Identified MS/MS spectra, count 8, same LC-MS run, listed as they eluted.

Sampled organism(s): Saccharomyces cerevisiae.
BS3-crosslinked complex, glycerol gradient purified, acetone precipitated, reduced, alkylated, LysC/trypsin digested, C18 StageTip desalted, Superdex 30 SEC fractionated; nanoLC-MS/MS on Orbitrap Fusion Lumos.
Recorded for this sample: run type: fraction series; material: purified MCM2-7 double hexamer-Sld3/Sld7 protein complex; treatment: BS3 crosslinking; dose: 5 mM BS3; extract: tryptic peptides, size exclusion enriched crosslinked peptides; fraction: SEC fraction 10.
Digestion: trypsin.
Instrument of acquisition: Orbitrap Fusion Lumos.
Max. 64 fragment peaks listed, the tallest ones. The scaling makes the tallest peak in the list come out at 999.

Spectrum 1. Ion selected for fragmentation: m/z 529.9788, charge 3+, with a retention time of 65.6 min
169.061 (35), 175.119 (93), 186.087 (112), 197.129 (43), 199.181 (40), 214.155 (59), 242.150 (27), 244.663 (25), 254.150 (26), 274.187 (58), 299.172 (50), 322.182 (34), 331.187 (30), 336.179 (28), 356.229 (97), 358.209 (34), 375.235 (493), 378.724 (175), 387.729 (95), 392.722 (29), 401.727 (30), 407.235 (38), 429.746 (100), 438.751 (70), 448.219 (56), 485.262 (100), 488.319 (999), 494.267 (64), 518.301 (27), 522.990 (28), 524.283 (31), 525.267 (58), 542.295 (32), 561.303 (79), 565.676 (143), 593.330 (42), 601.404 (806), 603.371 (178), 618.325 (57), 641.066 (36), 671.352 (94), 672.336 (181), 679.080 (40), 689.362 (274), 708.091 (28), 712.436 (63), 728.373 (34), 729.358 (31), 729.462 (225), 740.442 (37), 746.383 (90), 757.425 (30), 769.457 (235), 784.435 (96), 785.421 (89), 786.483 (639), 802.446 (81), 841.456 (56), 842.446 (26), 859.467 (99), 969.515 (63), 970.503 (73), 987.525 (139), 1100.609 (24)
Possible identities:
* QIKGDFLGQLITVR: almost certain
Modifications: none
Order taken from the database: Q1-I2, K3-D5
Ions assigned:
m/z 175.12: y1
m/z 274.19: y2
m/z 375.24: y3
m/z 488.32: y4
m/z 244.66: y4++
m/z 601.40: y5
m/z 729.46: y6
m/z 786.48: y7
m/z 242.15: b2
m/z 542.30: b5
m/z 689.36: b6
m/z 802.45: b7
m/z 401.73: b7++
m/z 859.47: b8
m/z 987.53: b9
m/z 494.27: b9++
m/z 1100.61: b10
m/z 358.21: y3-NH3
m/z 712.44: y6-NH3
m/z 356.23: y6-H2O++
m/z 769.46: y7-NH3
m/z 524.28: b5-H2O
m/z 525.27: b5-NH3
m/z 671.35: b6-H2O
m/z 672.34: b6-NH3
m/z 336.18: b6-H2O++
m/z 784.44: b7-H2O
m/z 785.42: b7-NH3
m/z 392.72: b7-H2O++
m/z 841.46: b8-H2O
m/z 842.45: b8-NH3
m/z 969.52: b9-H2O
m/z 970.50: b9-NH3
m/z 485.26: b9-H2O++
m/z 214.16: a2
m/z 186.09: GQ internal
m/z 299.17: LGQ internal
m/z 448.22: KGDF internal

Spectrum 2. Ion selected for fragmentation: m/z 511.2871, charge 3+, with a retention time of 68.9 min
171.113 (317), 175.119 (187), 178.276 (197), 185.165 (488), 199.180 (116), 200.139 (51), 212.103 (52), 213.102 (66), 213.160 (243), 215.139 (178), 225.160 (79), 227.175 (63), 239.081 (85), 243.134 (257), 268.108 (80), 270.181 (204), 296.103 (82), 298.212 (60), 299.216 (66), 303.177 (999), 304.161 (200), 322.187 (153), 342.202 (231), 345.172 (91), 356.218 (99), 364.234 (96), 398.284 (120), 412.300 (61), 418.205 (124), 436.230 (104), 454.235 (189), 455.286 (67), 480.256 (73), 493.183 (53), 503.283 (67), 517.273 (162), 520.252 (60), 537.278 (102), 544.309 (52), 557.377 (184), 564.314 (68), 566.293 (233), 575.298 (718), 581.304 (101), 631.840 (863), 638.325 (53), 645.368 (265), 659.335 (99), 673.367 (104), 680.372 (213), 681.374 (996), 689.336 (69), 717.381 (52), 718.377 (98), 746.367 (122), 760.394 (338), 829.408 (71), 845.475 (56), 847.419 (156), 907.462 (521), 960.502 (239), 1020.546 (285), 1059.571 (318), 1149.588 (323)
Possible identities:
* GIVIELFDKVDQR: almost certain
Modifications: none
Order taken from the database: G1-I2
Ions assigned:
m/z 175.12: y1
m/z 303.18: y2
m/z 418.21: y3
m/z 517.27: y4
m/z 645.37: y5
m/z 760.39: y6
m/z 907.46: y7
m/z 454.24: y7++
m/z 1020.55: y8
m/z 1149.59: y9
m/z 575.30: y9++
m/z 631.84: y10++
m/z 681.37: y11++
m/z 171.11: b2
m/z 270.18: b3
m/z 566.29: y9-H2O++
m/z 185.17: IV-CO internal
m/z 213.16: IV internal
m/z 215.14: IE-CO internal
m/z 243.13: IE internal
m/z 342.20: VIE internal
m/z 356.22: IEL internal
m/z 455.29: IVIE internal
m/z 503.28: IELF internal

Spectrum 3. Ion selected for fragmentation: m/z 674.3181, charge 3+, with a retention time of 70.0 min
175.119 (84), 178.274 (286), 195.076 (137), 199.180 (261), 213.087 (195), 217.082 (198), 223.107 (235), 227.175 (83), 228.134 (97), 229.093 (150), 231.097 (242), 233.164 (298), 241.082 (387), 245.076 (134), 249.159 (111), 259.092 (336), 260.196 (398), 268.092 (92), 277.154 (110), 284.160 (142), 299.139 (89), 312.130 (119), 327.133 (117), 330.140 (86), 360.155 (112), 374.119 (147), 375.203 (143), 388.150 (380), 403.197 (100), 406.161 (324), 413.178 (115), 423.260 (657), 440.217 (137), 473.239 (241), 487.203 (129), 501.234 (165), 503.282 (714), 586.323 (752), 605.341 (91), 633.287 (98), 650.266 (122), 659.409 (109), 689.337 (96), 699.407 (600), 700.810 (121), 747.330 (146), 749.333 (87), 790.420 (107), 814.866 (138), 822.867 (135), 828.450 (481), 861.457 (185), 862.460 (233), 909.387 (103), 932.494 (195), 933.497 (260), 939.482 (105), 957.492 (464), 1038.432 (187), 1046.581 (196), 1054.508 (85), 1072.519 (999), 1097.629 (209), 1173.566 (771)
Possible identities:
* EEFINNTTDEELYYIK: almost certain
Modifications: none
Order taken from the database: I4-N5, I15-K16
Ions assigned:
m/z 260.20: y2
m/z 423.26: y3
m/z 586.32: y4
m/z 699.41: y5
m/z 828.45: y6
m/z 957.49: y7
m/z 1072.52: y8
m/z 1173.57: y9
m/z 259.09: b2
m/z 406.16: b3
m/z 633.29: b5
m/z 747.33: b6
m/z 939.48: y7-H2O
m/z 1054.51: y8-H2O
m/z 241.08: b2-H2O
m/z 388.15: b3-H2O
m/z 501.23: b4-H2O
m/z 231.10: a2
m/z 217.08: TD internal
m/z 228.13: IN internal
m/z 229.09: NN internal
m/z 245.08: DE internal
m/z 249.16: LY-CO internal
m/z 277.15: LY internal
m/z 299.14: YY-CO internal
m/z 312.13: NNT-H2O internal
m/z 327.13: YY internal
m/z 330.14: NNT internal
m/z 374.12: DEE internal
m/z 375.20: FIN internal
m/z 440.22: LYY internal
m/z 487.20: DEEL internal

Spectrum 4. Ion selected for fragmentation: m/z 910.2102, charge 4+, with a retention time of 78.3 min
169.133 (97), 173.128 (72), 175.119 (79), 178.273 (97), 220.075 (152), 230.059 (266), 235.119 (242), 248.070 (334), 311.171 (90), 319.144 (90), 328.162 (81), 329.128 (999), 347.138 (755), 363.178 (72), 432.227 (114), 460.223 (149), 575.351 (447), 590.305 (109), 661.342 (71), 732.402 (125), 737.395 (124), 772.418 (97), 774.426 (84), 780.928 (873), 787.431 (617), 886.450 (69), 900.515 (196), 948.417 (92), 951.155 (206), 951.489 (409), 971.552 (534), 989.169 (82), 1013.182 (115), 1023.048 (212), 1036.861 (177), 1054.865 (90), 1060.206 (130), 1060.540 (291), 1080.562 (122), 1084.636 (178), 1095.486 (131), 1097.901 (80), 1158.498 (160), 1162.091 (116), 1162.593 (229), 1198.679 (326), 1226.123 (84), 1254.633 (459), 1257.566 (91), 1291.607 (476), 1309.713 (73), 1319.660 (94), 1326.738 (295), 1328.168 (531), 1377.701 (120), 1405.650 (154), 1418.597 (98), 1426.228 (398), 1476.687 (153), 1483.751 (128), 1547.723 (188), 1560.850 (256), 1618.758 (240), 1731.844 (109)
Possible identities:
* C[Carbamidomethyl]SVIAAANPVFGQYDVNRDPHQNIALPDSLLSR: almost certain
Modifications: carbamidomethylation on C1
Order taken from the database: C1-S2, N8-P9, V16-D19, P27-D28, S29-S32
Ions assigned:
m/z 175.12: y1
m/z 575.35: y5
m/z 787.43: y7
m/z 900.52: y8
m/z 971.55: y9
m/z 1084.64: y10
m/z 1198.68: y11
m/z 1326.74: y12
m/z 732.40: y13++
m/z 1560.85: y14
m/z 780.93: y14++
m/z 1023.05: y18++
m/z 1080.56: y19++
m/z 1162.09: y20++
m/z 1226.12: y21++
m/z 1254.63: y22++
m/z 1328.17: y23++
m/z 1377.70: y24++
m/z 989.17: y26+++
m/z 1060.21: y29+++
m/z 1097.90: y30+++
m/z 248.07: b2
m/z 347.14: b3
m/z 460.22: b4
m/z 1309.71: y12-NH3
m/z 772.42: y14-NH3++
m/z 1319.66: y23-NH3++
m/z 230.06: b2-H2O
m/z 329.13: b3-H2O
m/z 220.08: a2
m/z 319.14: a3
m/z 432.23: a4
m/z 235.12: PH internal
m/z 311.17: NPV internal
m/z 328.16: AAAN internal
m/z 363.18: PHQ internal
m/z 590.31: PHQNI internal
m/z 661.34: PHQNIA internal
m/z 1060.54: y29+++ isotope
m/z 1162.59: y20++ isotope

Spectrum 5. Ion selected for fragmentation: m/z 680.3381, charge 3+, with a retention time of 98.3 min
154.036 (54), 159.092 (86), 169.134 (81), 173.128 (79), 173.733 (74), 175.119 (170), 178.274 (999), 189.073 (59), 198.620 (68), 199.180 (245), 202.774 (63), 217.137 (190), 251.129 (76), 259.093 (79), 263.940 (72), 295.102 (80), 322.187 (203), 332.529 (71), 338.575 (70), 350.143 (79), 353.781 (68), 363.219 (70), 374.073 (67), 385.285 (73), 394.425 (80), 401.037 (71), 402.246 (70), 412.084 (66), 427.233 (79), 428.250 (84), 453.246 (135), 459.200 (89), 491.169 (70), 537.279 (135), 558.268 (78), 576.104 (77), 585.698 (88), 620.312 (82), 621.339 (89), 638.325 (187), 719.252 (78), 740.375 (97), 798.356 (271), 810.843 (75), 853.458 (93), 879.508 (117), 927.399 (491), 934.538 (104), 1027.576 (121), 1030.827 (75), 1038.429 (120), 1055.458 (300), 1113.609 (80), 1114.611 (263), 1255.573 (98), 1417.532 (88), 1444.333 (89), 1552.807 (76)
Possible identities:
* IIWGTNVSIQEC[Carbamidomethyl]TTNFR: almost certain
Modifications: carbamidomethylation on C12
Order taken from the database: I1-V7, S8-I9, T14-N15
Ions assigned:
m/z 175.12: y1
m/z 322.19: y2
m/z 537.28: y4
m/z 638.33: y5
m/z 798.36: y6
m/z 927.40: y7
m/z 1055.46: y8
m/z 1255.57: y10
m/z 620.31: y5-H2O
m/z 1038.43: y8-NH3
m/z 853.46: b8-H2O
m/z 199.18: a2
m/z 428.25: VSIQ internal
m/z 459.20: WGTN internal
m/z 159.09: imm. W

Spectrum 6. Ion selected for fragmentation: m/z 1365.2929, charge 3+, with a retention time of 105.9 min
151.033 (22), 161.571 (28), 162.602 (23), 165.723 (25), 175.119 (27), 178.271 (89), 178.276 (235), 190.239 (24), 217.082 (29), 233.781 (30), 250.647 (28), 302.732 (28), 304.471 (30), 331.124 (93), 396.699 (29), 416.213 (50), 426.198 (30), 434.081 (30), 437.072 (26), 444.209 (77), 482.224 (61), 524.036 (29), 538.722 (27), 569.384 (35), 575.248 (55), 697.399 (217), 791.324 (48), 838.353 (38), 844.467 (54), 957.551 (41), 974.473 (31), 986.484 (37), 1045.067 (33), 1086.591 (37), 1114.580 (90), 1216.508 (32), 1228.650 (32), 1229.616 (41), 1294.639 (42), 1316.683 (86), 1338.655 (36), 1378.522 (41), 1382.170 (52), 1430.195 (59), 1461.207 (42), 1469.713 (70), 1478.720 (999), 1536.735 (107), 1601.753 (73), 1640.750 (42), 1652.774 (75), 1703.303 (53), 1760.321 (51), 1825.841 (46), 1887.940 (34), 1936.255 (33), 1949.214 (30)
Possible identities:
* SENLMDTTMDPPSSMNDALREVVEDETELFPPNLTR: highly likely
Modifications: none
Order taken from the database: S1-E2, D6-T7, M9-D10, P12-S14, M15-D17, A18-R20, E21-D25, E26-T27, P31-T35
Ions assigned:
m/z 175.12: y1
m/z 697.40: y6
m/z 844.47: y7
m/z 957.55: y8
m/z 1086.59: y9
m/z 1316.68: y11
m/z 1887.94: y16
m/z 1114.58: y19++
m/z 1294.64: y22++
m/z 1430.20: y25++
m/z 1478.72: y26++
m/z 1601.75: y28++
m/z 1760.32: y31++
m/z 1825.84: y32++
m/z 217.08: b2
m/z 331.12: b3
m/z 444.21: b4
m/z 575.25: b5
m/z 791.32: b7
m/z 1469.71: y26-H2O++
m/z 426.20: b4-H2O
m/z 416.21: a4

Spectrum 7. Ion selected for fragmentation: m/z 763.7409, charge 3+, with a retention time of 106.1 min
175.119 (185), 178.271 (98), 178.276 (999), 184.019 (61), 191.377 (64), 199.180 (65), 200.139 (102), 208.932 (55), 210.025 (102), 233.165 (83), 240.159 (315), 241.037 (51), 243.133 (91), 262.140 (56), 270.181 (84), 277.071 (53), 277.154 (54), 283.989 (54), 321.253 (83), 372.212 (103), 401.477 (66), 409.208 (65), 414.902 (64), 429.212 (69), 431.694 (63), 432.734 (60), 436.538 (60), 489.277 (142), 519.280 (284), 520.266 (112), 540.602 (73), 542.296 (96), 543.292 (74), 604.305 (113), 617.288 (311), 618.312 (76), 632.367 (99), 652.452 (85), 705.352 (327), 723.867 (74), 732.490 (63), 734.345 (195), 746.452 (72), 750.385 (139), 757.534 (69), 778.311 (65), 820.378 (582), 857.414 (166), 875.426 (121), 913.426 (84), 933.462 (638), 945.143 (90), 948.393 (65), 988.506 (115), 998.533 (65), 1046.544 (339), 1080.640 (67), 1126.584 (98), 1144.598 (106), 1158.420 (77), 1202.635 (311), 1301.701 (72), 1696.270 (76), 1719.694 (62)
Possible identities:
* QVAFINDSIVGVLLDTDNLSR: almost certain
Modifications: none
Order taken from the database: Q1-S8, N18-S20
Ions assigned:
m/z 175.12: y1
m/z 489.28: y4
m/z 604.31: y5
m/z 705.35: y6
m/z 820.38: y7
m/z 933.46: y8
m/z 1046.54: y9
m/z 1202.64: y11
m/z 1301.70: y12
m/z 875.43: b8
m/z 988.51: b9
m/z 1144.60: b11
m/z 429.21: b4-NH3
m/z 542.30: b5-NH3
m/z 857.41: b8-H2O
m/z 1126.58: b11-H2O
m/z 200.14: a2
m/z 270.18: IVG internal

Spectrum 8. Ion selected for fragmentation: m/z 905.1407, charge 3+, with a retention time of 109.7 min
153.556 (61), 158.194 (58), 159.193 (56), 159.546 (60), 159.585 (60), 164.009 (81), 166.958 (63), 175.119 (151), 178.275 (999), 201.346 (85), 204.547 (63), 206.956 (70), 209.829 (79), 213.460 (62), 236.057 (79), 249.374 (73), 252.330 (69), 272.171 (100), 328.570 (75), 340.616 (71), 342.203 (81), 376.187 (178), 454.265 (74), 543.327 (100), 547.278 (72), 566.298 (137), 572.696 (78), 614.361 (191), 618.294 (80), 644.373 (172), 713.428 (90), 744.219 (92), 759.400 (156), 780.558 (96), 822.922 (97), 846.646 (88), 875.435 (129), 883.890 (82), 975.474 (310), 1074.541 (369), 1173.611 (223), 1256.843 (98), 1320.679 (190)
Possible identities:
* [Gln->pyro-Glu]-QLLPMVLASIDENTDTYLVAGLTPR: highly likely
Modifications: cyclisation to pyroglutamate on the N-terminus
Order taken from the database: Q1-M5, V6-L18, G21-T23
Ions assigned:
m/z 175.12: y1
m/z 272.17: y2
m/z 543.33: y5
m/z 614.36: y6
m/z 713.43: y7
m/z 566.30: b5